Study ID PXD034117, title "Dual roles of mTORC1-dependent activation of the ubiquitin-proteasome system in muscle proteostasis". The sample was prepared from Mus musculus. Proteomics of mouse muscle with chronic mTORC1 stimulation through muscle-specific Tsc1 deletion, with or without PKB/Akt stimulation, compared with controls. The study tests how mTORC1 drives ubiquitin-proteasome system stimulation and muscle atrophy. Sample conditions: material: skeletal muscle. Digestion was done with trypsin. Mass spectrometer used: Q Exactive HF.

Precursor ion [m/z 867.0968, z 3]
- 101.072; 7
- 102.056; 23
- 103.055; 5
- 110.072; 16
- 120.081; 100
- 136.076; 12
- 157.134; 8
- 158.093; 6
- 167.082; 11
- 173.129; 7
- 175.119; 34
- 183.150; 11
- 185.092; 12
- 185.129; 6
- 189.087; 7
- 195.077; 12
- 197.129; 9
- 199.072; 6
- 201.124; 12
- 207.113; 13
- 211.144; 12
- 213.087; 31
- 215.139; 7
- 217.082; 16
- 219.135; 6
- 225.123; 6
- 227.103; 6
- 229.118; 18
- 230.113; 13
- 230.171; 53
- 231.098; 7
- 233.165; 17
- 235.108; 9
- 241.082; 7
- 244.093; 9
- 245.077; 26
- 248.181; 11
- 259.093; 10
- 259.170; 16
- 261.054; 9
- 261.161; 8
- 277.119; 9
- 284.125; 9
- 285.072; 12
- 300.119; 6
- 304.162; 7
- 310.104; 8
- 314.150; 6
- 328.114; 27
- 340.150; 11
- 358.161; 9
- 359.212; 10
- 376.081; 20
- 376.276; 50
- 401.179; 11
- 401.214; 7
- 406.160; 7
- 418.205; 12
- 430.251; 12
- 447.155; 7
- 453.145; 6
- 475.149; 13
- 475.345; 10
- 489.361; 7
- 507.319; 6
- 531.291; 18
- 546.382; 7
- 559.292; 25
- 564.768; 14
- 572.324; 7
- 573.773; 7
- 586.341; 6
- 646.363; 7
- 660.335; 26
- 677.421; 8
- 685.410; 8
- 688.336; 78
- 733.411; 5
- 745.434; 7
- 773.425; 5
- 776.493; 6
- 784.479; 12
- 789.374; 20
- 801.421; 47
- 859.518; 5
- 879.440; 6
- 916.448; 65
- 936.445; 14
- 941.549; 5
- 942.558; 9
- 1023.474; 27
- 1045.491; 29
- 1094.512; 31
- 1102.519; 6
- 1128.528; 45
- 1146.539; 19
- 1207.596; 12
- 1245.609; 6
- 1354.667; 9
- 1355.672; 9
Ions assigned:
| m/z | ion |
|---|---|
| 175.119 | y1 +R |
| 304.162 | y2 +E |
| 418.205 | y3 +N |
| 531.291 | y4 +I |
| 660.335 | y5 +E |
| 789.374 | y6 +E |
| 936.445 | y7 +F |
| 1023.474 | y8 +S |
| 1094.512 | y9 +A |
| 1207.596 | y10 +L |
| 1354.667 | y11 +F |
| 359.212 | b1 +[TMT6plex]-E |
| 430.251 | b2 +A |
| 559.292 | b3 +E |
| 688.336 | b4 +E |
| 801.421 | b5 +L |
| 916.448 | b6 +D |
| 1045.491 | b7 +E |
| 1146.539 | b8 +T |
| 1245.609 | b9 +V |
| 158.093 | y1-NH3 |
| 401.179 | y3-NH3 |
| 1128.528 | b8-H2O |
| 773.425 | a5 |
| 157.134 | int LA-CO |
| 173.129 | int TV-CO |
| 185.129 | int LA |
| 201.124 | int TV |
| 207.113 | int SF-CO |
| 213.087 | int ET-H2O |
| 217.082 | int DE-CO |
| 229.118 | int LD |
| 231.098 | int ET |
| 233.165 | int FL-CO |
| 235.108 | int SF |
| 241.082 | int EE-H2O |
| 244.093 | int NE |
| 245.077 | int DE |
| 259.093 | int EE |
| 261.161 | int FL |
| 277.119 | int FE |
| 340.150 | int ELD-H2O |
| 358.161 | int ELD |
| 406.160 | int FEE |
| 102.056 | imm E |
| 120.081 | imm F |
| 230.171 | intact tag |
| 1355.672 | y11 isotope |
Suggested sequence: [TMT6plex]-EAEELDETVFLASFEEINER - 99%
PTMs: a TMT 6/10/11-plex tag on the N-terminus
Elemental formula: C111[13C]4H176N25[15N]O42
Calculated monoisotopic mass: 2598.2540 Da
Error: +5.6 ppm
Matched intensity: 66%
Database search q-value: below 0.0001
Observed mass: 2598.269 Da
Residues the ladder does not order: none